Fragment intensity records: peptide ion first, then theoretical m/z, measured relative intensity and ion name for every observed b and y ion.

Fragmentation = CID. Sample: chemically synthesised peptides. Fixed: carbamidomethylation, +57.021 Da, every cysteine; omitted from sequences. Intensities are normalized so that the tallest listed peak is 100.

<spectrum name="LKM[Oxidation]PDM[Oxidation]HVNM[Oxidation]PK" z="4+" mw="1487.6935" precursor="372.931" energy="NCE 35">
<mass>147.113 195.114 242.186 244.166 253.126 295.803 296.807 301.154 302.660 328.826 366.841 367.500 389.222 391.201 416.512 443.202 444.707 448.203 459.210 486.274 492.736 502.220 505.244 549.757 550.747 601.301 604.312 623.275 624.265 741.371 748.337 1003.434</mass>
<rel>1.0 0.8 1.1 1.0 0.4 3.4 0.6 7.1 4.6 2.4 8.2 7.3 1.4 0.8 5.9 6.3 16.6 1.6 100.0 0.9 0.9 2.4 4.8 1.4 3.8 0.2 1.7 0.9 1.8 0.1 0.1 0.1</rel>
<label>"y1" "b3^2+" "b2" "y2" "y4^2+" "b7^3+" "y7^3+" "b5^2+" "y5^2+" "b8^3+" "b9^3+" "y9^3+" "b3" "y3" "y10^3+" "b7^2+" "y7^2+" "b11^3+" "y11^3+" "b4" "b8^2+" "y8^2+" "y4" "b9^2+" "y9^2+" "b5" "y5" "b10^2+" "y10^2+" "y6" "b6" "y8"</label>
</spectrum>

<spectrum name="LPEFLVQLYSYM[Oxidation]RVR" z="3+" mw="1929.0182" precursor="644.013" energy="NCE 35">
<mass>211.144 215.648 274.187 289.166 340.187 370.697 414.213 430.288 487.255 495.745 552.287 577.324 600.339 616.316 665.850 699.408 722.392 740.387 795.927 827.419 827.466 828.926 860.448 878.461 908.974 940.550 990.483 1103.567 1103.614 1190.646 1231.625 1500.744</mass>
<rel>3.3 0.1 0.1 0.1 4.2 0.4 2.2 0.3 4.7 2.8 3.0 0.5 11.0 24.6 27.9 1.4 28.0 0.1 70.7 1.5 1.5 11.4 100.0 2.6 50.8 0.7 0.3 0.2 0.2 0.1 0.1 0.1</rel>
<label>"b2" "y3^2+" "y2" "y4^2+" "b3" "y5^2+" "y6^2+" "y3" "b4" "y7^2+" "y8^2+" "y4" "b5" "y9^2+" "y10^2+" "b6" "y11^2+" "y5" "y12^2+" "y6" "b7" "b13^2+" "y13^2+" "b14^2+" "y14^2+" "b8" "y7" "y8" "b9" "b10" "y9" "b12"</label>
</spectrum>

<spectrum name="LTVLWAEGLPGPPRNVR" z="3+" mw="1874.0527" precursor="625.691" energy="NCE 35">
<mass>175.119 215.139 274.187 314.207 321.196 369.722 388.230 398.233 427.292 446.759 503.301 531.812 544.331 596.333 613.371 631.852 641.384 684.408 724.891 738.437 744.422 781.434 795.458 801.444 813.451 830.968 870.472 881.492 892.511 983.556 1005.595 1062.617 1080.609 1137.630 1331.736</mass>
<rel>0.1 2.0 0.1 5.1 0.1 2.5 0.6 1.9 7.1 31.9 7.1 38.4 0.3 22.9 9.7 18.6 0.2 4.0 100.0 0.6 0.1 41.3 4.2 0.2 4.4 29.3 1.6 4.3 0.7 6.2 0.2 0.2 0.2 0.5 0.1</rel>
<label>"y1" "b2" "y2" "b3" "y5^2+" "y6^2+" "y3" "y7^2+" "b4" "y8^2+" "y9^2+" "y10^2+" "y4" "y11^2+" "b5" "y12^2+" "y5" "b6" "y13^2+" "y6" "b14^2+" "y14^2+" "y7" "b15^2+" "b7" "y15^2+" "b8" "y16^2+" "y8" "b9" "y9" "y10" "b10" "b11" "b13"</label>
</spectrum>

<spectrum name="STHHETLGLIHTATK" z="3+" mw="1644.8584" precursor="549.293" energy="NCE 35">
<mass>189.087 232.106 248.160 279.156 296.627 319.198 326.146 335.698 347.151 392.240 403.693 420.245 420.751 432.204 463.205 477.293 488.746 545.288 557.304 592.247 592.338 613.817 660.867 664.341 670.388 693.295 699.860 729.397 750.384 783.472 806.379 840.494 863.401 953.578 976.485 1054.625 1089.569 1183.668</mass>
<rel>2.4 0.2 8.7 12.9 1.4 10.5 14.6 18.9 20.0 12.7 25.2 55.1 55.1 23.0 9.2 20.8 90.6 0.6 53.7 20.7 20.7 20.0 100.0 9.9 61.7 13.5 18.2 43.3 37.2 12.4 7.3 44.2 21.7 8.0 32.7 4.1 12.5 1.2</rel>
<label>"b2" "b4^2+" "y2" "y5^2+" "b5^2+" "y3" "b3" "y6^2+" "b6^2+" "y7^2+" "b7^2+" "y4" "y8^2+" "b8^2+" "b4" "y9^2+" "b9^2+" "b10^2+" "y5" "b5" "y11^2+" "b11^2+" "y12^2+" "b12^2+" "y6" "b6" "b13^2+" "y13^2+" "b14^2+" "y7" "b7" "y8" "b8" "y9" "b9" "y10" "b10" "y11"</label>
</spectrum>

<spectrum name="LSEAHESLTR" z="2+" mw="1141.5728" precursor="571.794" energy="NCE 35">
<mass>175.119 201.123 269.635 276.167 303.166 330.166 334.156 371.696 389.251 401.203 407.214 434.214 471.736 476.283 484.738 515.252 538.262 605.325 667.305 742.384 754.337 813.421 867.421 942.464 968.468 1029.496</mass>
<rel>5.5 11.6 0.9 11.7 1.8 6.3 0.3 40.6 15.1 7.8 31.6 9.6 46.6 57.5 2.2 80.6 42.0 77.8 26.6 100.0 16.1 41.7 9.8 17.0 7.4 4.9</rel>
<label>"y1" "b2" "b5^2+" "y2" "y5^2+" "b3" "b6^2+" "y6^2+" "y3" "b4" "y7^2+" "b8^2+" "y8^2+" "y4" "b9^2+" "y9^2+" "b5" "y5" "b6" "y6" "b7" "y7" "b8" "y8" "b9" "y9"</label>
</spectrum>

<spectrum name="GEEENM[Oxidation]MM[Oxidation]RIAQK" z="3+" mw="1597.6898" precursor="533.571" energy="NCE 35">
<mass>187.071 230.150 275.171 308.200 316.114 346.208 381.718 445.157 447.238 459.293 520.756 559.199 570.710 577.778 615.394 627.252 642.299 662.770 706.820 726.799 762.429 771.341 837.275 893.470 984.311 1140.412</mass>
<rel>8.5 0.1 0.2 0.6 1.6 0.9 1.4 1.9 1.4 0.4 3.0 0.5 0.4 13.0 0.3 0.7 21.8 0.8 100.0 1.3 0.9 0.1 0.2 0.1 0.1 0.1</rel>
<label>"b2" "y4^2+" "y2" "y5^2+" "b3" "y3" "y6^2+" "b4" "y7^2+" "y4" "y8^2+" "b5" "b9^2+" "y9^2+" "y5" "b10^2+" "y10^2+" "b11^2+" "y11^2+" "b12^2+" "y6" "y12^2+" "b7" "y7" "b8" "b9"</label>
</spectrum>

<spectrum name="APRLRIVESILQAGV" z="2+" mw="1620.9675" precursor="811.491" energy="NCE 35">
<mass>325.198 374.203 403.772 438.282 468.293 487.287 511.809 568.351 594.383 600.372 624.893 649.396 687.404 688.922 707.468 724.441 727.446 752.952 806.536 816.446 915.515 935.578 1022.611 1135.695 1184.700 1248.779 1297.784 1376.837</mass>
<rel>8.3 7.5 5.4 4.5 57.5 7.8 28.8 24.6 15.4 5.8 81.7 5.6 16.7 100.0 10.0 93.5 87.5 100.0 3.6 0.6 0.9 40.3 1.7 6.6 5.7 10.8 21.9 1.2</rel>
<label>"b3" "y4" "b7^2+" "b4" "b8^2+" "y5" "b9^2+" "b10^2+" "b5" "y6" "b11^2+" "y12^2+" "y7" "b12^2+" "b6" "b13^2+" "y13^2+" "b14^2+" "b7" "y8" "y9" "b8" "b9" "b10" "y11" "b11" "y12" "b12"</label>
</spectrum>

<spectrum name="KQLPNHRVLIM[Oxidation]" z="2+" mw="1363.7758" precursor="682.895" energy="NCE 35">
<mass>257.161 279.137 291.174 324.199 370.245 392.221 437.754 467.298 487.288 491.290 498.276 543.830 554.818 581.341 600.372 618.848 647.391 718.399 784.450 874.501 898.493 973.569 995.545 1086.653 1108.630 1199.737 1236.688</mass>
<rel>2.8 4.4 0.1 0.3 13.8 1.6 1.0 0.8 2.5 2.1 9.6 17.7 17.6 3.8 100.0 13.1 7.7 4.4 5.8 4.3 3.1 4.5 66.1 7.5 18.2 5.4 2.7</rel>
<label>"b2" "y2" "b5^2+" "y5^2+" "b3" "y3" "b7^2+" "b4" "b8^2+" "y4" "y8^2+" "b9^2+" "y9^2+" "b5" "b10^2+" "y10^2+" "y5" "b6" "y6" "b7" "y7" "b8" "y8" "b9" "y9" "b10" "y10"</label>
</spectrum>

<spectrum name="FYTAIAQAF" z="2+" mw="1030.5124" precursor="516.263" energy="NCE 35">
<mass>166.086 237.123 311.139 365.182 412.187 436.219 483.224 549.303 596.308 620.340 667.345 721.388 795.404 866.441 884.451</mass>
<rel>19.8 10.2 1.4 15.8 3.6 100.0 6.5 4.2 97.6 2.7 15.2 2.3 11.3 26.1 0.7</rel>
<label>"y1" "y2" "b2" "y3" "b3" "y4" "b4" "y5" "b5" "y6" "b6" "y7" "b7" "b8" "y8"</label>
</spectrum>

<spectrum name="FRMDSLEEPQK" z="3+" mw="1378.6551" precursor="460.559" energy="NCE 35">
<mass>138.089 147.113 186.616 218.112 251.137 275.626 304.177 315.658 319.142 372.200 372.224 375.684 415.716 435.217 440.205 473.230 501.267 504.726 538.750 550.244 553.253 617.282 630.309 637.276 743.393 750.360 830.425 879.403 945.452 1008.445</mass>
<rel>0.1 4.1 1.4 0.2 1.4 2.0 1.4 10.5 5.5 39.1 39.1 64.4 22.7 1.0 42.4 0.6 31.3 26.7 1.5 7.6 2.6 27.9 100.0 17.1 2.5 16.5 0.7 2.7 0.1 2.0</rel>
<label>"y2^2+" "y1" "y3^2+" "b3^2+" "y4^2+" "b4^2+" "b2" "y5^2+" "b5^2+" "y6^2+" "y3" "b6^2+" "y7^2+" "b3" "b7^2+" "y8^2+" "y4" "b8^2+" "y9^2+" "b4" "b9^2+" "b10^2+" "y5" "b5" "y6" "b6" "y7" "b7" "y8" "b8"</label>
</spectrum>

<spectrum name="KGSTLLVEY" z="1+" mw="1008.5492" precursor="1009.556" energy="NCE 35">
<mass>311.124 374.203 410.192 487.287 523.276 600.372 636.360 699.440 737.408 824.440 828.483 881.461</mass>
<rel>1.0 4.4 1.7 10.0 2.2 32.9 2.4 83.2 0.5 0.3 100.0 1.9</rel>
<label>"y2" "b4" "y3" "b5" "y4" "b6" "y5" "b7" "y6" "y7" "b8" "y8"</label>
</spectrum>